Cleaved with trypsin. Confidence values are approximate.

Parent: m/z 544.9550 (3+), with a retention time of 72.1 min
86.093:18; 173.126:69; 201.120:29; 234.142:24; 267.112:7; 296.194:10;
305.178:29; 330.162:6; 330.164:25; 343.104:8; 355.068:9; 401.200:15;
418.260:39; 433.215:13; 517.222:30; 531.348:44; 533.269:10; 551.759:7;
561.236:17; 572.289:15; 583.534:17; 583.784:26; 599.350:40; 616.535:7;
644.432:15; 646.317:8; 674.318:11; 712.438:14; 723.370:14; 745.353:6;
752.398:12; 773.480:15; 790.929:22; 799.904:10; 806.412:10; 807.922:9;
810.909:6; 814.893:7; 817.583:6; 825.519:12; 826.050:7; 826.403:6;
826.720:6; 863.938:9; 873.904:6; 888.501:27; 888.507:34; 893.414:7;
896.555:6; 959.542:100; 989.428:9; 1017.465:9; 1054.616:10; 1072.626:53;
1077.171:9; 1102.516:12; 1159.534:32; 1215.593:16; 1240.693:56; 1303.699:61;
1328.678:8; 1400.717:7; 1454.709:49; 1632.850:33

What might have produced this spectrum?
#1 SIEAC[Carbamidomethyl]LADEIILASK [0.99]

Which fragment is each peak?
ion	m/z
y2	234.142
y3	305.178
y4	418.260
y5	531.348
y6	644.432
y7	773.480
y8	888.501
y9	959.542
y10	1072.626
y12	1303.699
b2	201.120
b3	330.164
b4	401.200
b5	561.236
b6	674.318
b7	745.353
b9	989.428
b10	1102.516
b11	1215.593
b12	1328.678
y10-18	1054.616
a2	173.126
precursor	1632.850
immonium L/I	86.093